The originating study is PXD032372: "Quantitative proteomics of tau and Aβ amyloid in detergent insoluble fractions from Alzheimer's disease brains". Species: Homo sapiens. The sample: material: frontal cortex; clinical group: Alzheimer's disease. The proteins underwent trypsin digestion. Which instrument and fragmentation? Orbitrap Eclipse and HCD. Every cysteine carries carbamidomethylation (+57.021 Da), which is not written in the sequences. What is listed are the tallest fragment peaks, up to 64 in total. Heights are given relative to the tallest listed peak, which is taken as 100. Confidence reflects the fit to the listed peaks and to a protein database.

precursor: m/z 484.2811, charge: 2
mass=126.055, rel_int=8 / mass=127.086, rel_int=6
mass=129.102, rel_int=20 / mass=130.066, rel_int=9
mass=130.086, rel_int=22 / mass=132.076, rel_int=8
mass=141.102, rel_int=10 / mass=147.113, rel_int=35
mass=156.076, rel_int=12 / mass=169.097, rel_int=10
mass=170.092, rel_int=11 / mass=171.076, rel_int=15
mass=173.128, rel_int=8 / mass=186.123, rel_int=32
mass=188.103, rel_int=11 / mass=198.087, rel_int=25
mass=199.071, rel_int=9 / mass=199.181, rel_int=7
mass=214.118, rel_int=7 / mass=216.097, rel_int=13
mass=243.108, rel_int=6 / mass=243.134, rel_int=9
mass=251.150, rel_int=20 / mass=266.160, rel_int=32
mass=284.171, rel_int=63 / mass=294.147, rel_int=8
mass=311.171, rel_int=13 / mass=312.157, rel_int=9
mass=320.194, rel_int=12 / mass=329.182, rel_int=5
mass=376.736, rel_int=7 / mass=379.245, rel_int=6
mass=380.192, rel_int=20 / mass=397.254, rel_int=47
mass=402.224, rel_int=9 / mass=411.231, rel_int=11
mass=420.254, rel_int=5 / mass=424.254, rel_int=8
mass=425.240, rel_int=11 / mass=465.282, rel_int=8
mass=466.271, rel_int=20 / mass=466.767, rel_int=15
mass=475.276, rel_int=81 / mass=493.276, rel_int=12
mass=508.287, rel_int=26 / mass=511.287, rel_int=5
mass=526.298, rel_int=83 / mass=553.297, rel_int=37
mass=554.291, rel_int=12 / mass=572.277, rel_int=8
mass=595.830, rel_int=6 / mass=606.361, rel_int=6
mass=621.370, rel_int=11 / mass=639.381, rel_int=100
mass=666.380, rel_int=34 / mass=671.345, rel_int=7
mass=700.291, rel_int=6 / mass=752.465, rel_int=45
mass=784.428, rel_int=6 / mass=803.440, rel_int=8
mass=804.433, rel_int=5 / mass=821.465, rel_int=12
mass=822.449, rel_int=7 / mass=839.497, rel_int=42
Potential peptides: {"QSLLELHK": 0.99}
Molecular formula: C43H74N12O13
Mass error: -2.3 ppm
Cleavages seen: 7 of 7
Species: Homo sapiens
Observed mass: 966.548 Da
Peptide ends: one end was not made by the enzyme
Order not shown by the fragments: none
Peak assignments:
mass=126.055, rel_int=8, label=? / mass=127.086, rel_int=6, label=?
mass=129.102, rel_int=20, label=y1-H2O / mass=130.066, rel_int=9, label=?
mass=130.086, rel_int=22, label=y1-NH3 / mass=132.076, rel_int=8, label=?
mass=141.102, rel_int=10, label=? / mass=147.113, rel_int=35, label=y1
mass=156.076, rel_int=12, label=? / mass=169.097, rel_int=10, label=?
mass=170.092, rel_int=11, label=? / mass=171.076, rel_int=15, label=?
mass=173.128, rel_int=8, label=? / mass=186.123, rel_int=32, label=?
mass=188.103, rel_int=11, label=a2 / mass=198.087, rel_int=25, label=b2-H2O
mass=199.071, rel_int=9, label=b2-NH3 / mass=199.181, rel_int=7, label=?
mass=214.118, rel_int=7, label=? / mass=216.097, rel_int=13, label=b2
mass=243.108, rel_int=6, label=? / mass=243.134, rel_int=9, label=int(LE)
mass=251.150, rel_int=20, label=int(LH) / mass=266.160, rel_int=32, label=y2-H2O
mass=284.171, rel_int=63, label=y2 / mass=294.147, rel_int=8, label=?
mass=311.171, rel_int=13, label=b3-H2O / mass=312.157, rel_int=9, label=b3-NH3
mass=320.194, rel_int=12, label=y5^2 / mass=329.182, rel_int=5, label=b3
mass=376.736, rel_int=7, label=y6^2 / mass=379.245, rel_int=6, label=y3-H2O
mass=380.192, rel_int=20, label=int(ELH) / mass=397.254, rel_int=47, label=y3
mass=402.224, rel_int=9, label=b7-H2O^2 / mass=411.231, rel_int=11, label=b7^2
mass=420.254, rel_int=5, label=y7^2 / mass=424.254, rel_int=8, label=b4-H2O
mass=425.240, rel_int=11, label=b4-NH3 / mass=465.282, rel_int=8, label=?
mass=466.271, rel_int=20, label=? / mass=466.767, rel_int=15, label=?
mass=475.276, rel_int=81, label=prec-H2O^2 / mass=493.276, rel_int=12, label=int(LELH)
mass=508.287, rel_int=26, label=y4-H2O / mass=511.287, rel_int=5, label=?
mass=526.298, rel_int=83, label=y4 / mass=553.297, rel_int=37, label=b5-H2O
mass=554.291, rel_int=12, label=? / mass=572.277, rel_int=8, label=?
mass=595.830, rel_int=6, label=? / mass=606.361, rel_int=6, label=?
mass=621.370, rel_int=11, label=y5-H2O / mass=639.381, rel_int=100, label=y5
mass=666.380, rel_int=34, label=b6-H2O / mass=671.345, rel_int=7, label=?
mass=700.291, rel_int=6, label=? / mass=752.465, rel_int=45, label=y6
mass=784.428, rel_int=6, label=? / mass=803.440, rel_int=8, label=b7-H2O
mass=804.433, rel_int=5, label=? / mass=821.465, rel_int=12, label=?
mass=822.449, rel_int=7, label=? / mass=839.497, rel_int=42, label=y7